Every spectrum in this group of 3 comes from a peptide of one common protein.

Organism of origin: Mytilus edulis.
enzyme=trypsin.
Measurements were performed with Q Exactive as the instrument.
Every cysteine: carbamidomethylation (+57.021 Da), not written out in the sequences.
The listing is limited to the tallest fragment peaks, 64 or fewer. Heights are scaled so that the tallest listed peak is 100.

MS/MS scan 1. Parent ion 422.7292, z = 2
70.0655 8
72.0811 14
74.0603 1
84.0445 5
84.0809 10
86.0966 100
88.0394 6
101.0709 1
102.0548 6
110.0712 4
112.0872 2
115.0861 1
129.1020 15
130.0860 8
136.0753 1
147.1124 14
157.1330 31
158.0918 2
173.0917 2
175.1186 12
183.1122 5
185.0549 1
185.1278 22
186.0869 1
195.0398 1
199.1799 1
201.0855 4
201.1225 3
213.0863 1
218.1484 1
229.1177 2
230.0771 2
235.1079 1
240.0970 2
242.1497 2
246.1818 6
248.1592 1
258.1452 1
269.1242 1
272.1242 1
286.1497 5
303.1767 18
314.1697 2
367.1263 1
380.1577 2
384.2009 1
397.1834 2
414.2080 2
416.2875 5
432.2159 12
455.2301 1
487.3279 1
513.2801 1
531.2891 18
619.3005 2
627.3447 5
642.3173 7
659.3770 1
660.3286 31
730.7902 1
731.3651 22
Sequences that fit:
* LAEVEQR [firm]
Marked peaks: y(1) at 175.12; y(2) at 303.18; y(3) at 432.22; y(4) at 531.29; y(5) at 660.33; y(6) at 731.37; b(2) at 185.13; b(3) at 314.17; y(1)-17 at 158.09; y(2)-17 at 286.15; y(3)-18 at 414.21; y(4)-18 at 513.28; y(5)-18 at 642.32; a(2) at 157.13; int. AE-28 at 173.09; int. AE at 201.09; int. EV-28 at 201.12; int. EV at 229.12; immonium V at 72.08; immonium E-18 at 84.04; immonium L/I at 86.10; immonium Q at 101.07; immonium E at 102.05; immonium R-17 at 112.09

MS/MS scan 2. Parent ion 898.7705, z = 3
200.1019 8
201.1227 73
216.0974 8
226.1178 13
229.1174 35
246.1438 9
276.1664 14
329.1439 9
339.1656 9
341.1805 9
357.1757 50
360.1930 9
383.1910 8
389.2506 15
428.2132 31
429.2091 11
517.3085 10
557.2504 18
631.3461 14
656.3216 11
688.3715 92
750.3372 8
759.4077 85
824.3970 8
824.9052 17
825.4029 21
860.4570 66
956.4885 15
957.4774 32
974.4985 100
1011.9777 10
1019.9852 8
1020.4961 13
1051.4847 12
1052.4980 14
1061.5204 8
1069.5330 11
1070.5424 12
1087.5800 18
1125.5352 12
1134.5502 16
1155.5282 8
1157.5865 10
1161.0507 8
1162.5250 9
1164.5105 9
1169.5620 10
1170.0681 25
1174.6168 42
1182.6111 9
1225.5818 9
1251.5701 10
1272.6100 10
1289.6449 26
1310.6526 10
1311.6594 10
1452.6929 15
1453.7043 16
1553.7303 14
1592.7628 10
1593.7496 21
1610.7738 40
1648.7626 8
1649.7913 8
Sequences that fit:
* DLQAEVDANKGTYDSLNTAGNQLTR [firm]
Marked peaks: y(2) at 276.17; y(3) at 389.25; y(4) at 517.31; y(5) at 631.35; y(6) at 688.37; y(7) at 759.41; y(8) at 860.46; y(9) at 974.50; y(10) at 1087.58; y(11) at 1174.62; y(12) at 1289.64; y(13) at 1452.69; y(15) at 1610.77; y(19)^2 at 1019.99; y(20)^2 at 1069.53; y(22)^2 at 1169.56; b(2) at 229.12; b(3) at 357.18; b(4) at 428.21; b(5) at 557.25; b(6) at 656.32; y(9)-18 at 956.49; y(9)-17 at 957.48; y(10)-17 at 1070.54; y(11)-17 at 1157.59; y(12)-17 at 1272.61; y(15)-18 at 1592.76; y(15)-17 at 1593.75; y(21)-17^2 at 1125.54; y(22)-17^2 at 1161.05; b(3)-18 at 339.17; a(2) at 201.12; int. QA at 200.10; int. NT at 216.10; int. QAE at 329.14; int. DANK at 429.21; y(22)^2 iso1 at 1170.07; y(13) iso1 at 1453.70

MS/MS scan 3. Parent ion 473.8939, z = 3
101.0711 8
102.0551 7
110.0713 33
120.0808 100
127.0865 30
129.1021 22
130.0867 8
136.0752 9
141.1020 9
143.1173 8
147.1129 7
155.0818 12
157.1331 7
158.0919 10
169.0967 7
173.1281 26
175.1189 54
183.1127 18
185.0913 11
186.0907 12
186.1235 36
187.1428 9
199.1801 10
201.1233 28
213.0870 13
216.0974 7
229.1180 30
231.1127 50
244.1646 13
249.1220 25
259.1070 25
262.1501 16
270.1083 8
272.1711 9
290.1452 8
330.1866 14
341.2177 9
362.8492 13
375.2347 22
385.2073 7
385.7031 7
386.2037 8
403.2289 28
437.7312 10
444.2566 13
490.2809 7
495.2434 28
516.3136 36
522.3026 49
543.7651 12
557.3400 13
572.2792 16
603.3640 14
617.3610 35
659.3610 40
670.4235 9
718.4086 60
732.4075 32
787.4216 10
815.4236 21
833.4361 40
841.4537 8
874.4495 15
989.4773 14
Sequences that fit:
* EFGPDSQHFLSR [firm]
Marked peaks: y(1) at 175.12; y(2) at 262.15; y(3) at 375.23; y(4) at 522.30; y(5) at 659.36; y(5)^2 at 330.19; y(6) at 787.42; y(7) at 874.45; y(7)^2 at 437.73; y(8) at 989.48; y(8)^2 at 495.24; y(9)^2 at 543.77; y(9)^3 at 362.85; y(10)^2 at 572.28; y(1)-17 at 158.09; y(6)-18^2 at 385.21; y(6)-17^2 at 385.70; b(2)-18 at 259.11; a(1) at 102.06; a(2) at 249.12; int. GP-28 at 127.09; int. GP at 155.08; int. LS-28 at 173.13; int. LS-18 at 183.11; int. PD-28 at 185.09; int. LS at 201.12; int. PD at 213.09; int. SQ at 216.10; int. GPD at 270.11; immonium Q at 101.07; immonium H at 110.07; immonium F at 120.08

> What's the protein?
Dystrophin, isoforms A/C/F/G/H,Dystrophin-related protein 2,Utrophin,Dystrophin,Dystrophin, isoform E,Dystrophin, isoform B,Dystrophin, isoform D (MEDL_12106, A0A8S3QP07).

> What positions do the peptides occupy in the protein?
DLQAEVDANKGTYDSLNTAGNQLTR (18-42), EFGPDSQHFLSR (329-340), LAEVEQR (676-682).

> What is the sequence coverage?
They account for 44 of the protein's 930 residues (5%).